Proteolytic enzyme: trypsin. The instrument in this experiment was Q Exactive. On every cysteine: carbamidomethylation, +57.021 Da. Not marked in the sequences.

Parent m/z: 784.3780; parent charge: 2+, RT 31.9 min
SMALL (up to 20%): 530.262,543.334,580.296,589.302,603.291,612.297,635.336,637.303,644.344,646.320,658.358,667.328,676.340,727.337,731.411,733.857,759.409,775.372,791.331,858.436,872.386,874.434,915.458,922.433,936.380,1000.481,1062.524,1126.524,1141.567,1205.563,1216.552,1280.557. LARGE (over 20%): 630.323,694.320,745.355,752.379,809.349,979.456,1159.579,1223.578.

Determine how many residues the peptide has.
A total of 14 residues.

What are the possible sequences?
TDKPFGIN[Deamidated]GSM[Oxidation]DLR
Certainty: almost certain
Other possibilities: n/a

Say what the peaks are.
637.303 -> y5+, 694.320 -> y6+, 809.349 -> y7+, 922.433 -> y8+, 979.456 -> y9+, 1126.524 -> y10+, 1223.578 -> y11+, 612.297 -> y11++, 676.340 -> y12++, 733.857 -> y13++, 589.302 -> b5+, 646.320 -> b6+, 759.409 -> b7+, 874.434 -> b8+, 1280.557 -> b12+, 630.323 -> y6-CH4SO+, 745.355 -> y7-CH4SO+, 791.331 -> y7-H2O+, 858.436 -> y8-CH4SO+, 915.458 -> y9-CH4SO+, 1062.524 -> y10-CH4SO+, 1159.579 -> y11-CH4SO+, 1205.563 -> y11-H2O+, 580.296 -> y11-CH4SO++, 603.291 -> y11-H2O++, 644.344 -> y12-CH4SO++, 667.328 -> y12-H2O++, 1000.481 -> b10-H2O+, 1216.552 -> b12-CH4SO+, 731.411 -> a7+, 752.379 -> p-CH4SO++, 775.372 -> p-H2O++, 530.262 -> internal-PFGIN[Deamidated]

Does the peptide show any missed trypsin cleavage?
None present.

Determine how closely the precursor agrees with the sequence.
The calculated value is m/z 784.3747, and the resulting error is +4.2 ppm.

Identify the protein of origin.
Photosystem II 10 kDa polypeptide, chloroplastic (PSBR, P27202), residues 49 to 62 (not unique: other genes encoding it, 1).